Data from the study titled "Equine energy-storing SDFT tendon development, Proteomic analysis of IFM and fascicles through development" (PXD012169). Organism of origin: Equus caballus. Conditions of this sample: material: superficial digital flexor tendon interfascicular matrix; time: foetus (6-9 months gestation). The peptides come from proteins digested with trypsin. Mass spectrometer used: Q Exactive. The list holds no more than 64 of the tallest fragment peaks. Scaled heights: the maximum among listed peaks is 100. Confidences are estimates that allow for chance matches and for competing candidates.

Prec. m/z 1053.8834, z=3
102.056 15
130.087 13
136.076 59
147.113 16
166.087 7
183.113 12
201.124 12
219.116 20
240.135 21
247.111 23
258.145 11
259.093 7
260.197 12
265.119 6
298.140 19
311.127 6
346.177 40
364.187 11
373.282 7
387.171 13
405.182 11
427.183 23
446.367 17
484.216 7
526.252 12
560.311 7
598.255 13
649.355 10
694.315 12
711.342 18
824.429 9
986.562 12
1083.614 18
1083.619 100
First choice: VTYLTAQGDPAEEVVGTVM[Oxidation]VPGSQNNLLLK, good
PTMs: oxidation on M19
Calculated mass: 3158.6169 Da
Precursor error: +3.6 ppm
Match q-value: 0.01
Taxon: Equus caballus
Order taken from the database: V1-T2, L4-A6, Q7-V20, G22-L27
Fragment annotation:
| m/z | ion |
|---|---|
| 147.113 | y1 +K |
| 260.197 | y2 +L |
| 373.282 | y3 +L |
| 986.562 | y9 |
| 1083.614 | y10 +P |
| 201.124 | b2 +VT |
| 364.187 | b3 +Y |
| 649.355 | b6 +LTA |
| 130.087 | y1-NH3 |
| 183.113 | b2-H2O |
| 346.177 | b3-H2O |
| 560.311 | b5-H2O |
| 240.135 | int VGT-H2O |
| 258.145 | int VGT |
| 298.140 | int PAE |
| 405.182 | int GTVM[Oxidation] |
| 427.183 | int PAEE |
| 484.216 | int PGSQN |
| 526.252 | int PAEEV |
| 598.255 | int PGSQNN |
| 102.056 | imm E |
| 136.076 | imm Y |